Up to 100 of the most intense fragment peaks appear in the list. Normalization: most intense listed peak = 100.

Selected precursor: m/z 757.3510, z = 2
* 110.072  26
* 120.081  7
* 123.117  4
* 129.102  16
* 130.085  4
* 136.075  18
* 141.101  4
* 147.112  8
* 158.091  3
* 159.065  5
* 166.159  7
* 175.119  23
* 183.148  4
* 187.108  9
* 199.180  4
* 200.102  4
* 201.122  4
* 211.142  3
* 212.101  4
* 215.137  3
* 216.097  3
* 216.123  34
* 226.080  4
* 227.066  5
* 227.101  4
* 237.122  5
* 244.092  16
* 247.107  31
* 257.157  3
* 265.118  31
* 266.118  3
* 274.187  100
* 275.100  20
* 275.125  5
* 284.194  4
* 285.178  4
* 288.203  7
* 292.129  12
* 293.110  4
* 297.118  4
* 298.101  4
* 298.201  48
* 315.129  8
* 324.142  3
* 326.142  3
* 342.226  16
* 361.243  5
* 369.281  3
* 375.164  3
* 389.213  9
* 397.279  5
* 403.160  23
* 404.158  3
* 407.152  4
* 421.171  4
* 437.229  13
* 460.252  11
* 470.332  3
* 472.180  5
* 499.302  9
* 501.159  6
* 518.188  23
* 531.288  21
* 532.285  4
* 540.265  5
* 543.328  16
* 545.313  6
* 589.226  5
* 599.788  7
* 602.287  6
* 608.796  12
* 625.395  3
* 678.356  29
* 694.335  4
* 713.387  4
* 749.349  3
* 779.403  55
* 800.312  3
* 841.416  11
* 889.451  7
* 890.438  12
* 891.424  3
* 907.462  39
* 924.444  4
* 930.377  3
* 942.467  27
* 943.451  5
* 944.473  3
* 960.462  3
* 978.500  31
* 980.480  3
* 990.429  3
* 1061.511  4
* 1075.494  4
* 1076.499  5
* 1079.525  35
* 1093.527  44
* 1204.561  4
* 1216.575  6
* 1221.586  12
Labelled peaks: y1 175.119, y2 274.187, y3 389.213, y4 460.252, y5 531.288, y6 678.356, y7 779.403, y8 907.462, y9 978.500, y10 1093.527, y11 1221.586, b2 293.110, b3 421.171, y1-NH3 158.091, y2-NH3 257.157, y8-H2O 889.451, y8-NH3 890.438, y10-NH3 1076.499, y11-NH3 1204.561, y11-H2O²⁺ 602.287, b2-H2O 275.100, b3-H2O 403.160, b4-H2O 518.188, b5-H2O 589.226, a2 265.118, internal-AQ 200.102, internal-QD-CO 216.097, internal-QD 244.092, internal-YQ 292.129, internal-QDA 315.129, internal-YQD 407.152, immonium F 120.081, immonium Y 136.075
Interpretation: EYQDAQTFAADVR (0.99)
Modified residues: none
Precursor error: +2.0 ppm
Explained intensity: 53%
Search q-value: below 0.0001
Source protein: Bromodomain-containing protein 3a isoform X1 (brd3a, A0AC58I827)
Residues whose order the peaks leave open: E1-Y2

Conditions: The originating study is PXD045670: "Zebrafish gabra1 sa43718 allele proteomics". The material is from Danio rerio. Recorded for this sample: material: whole brain homogenate. Digestion enzyme: trypsin. Instrument used: Q Exactive.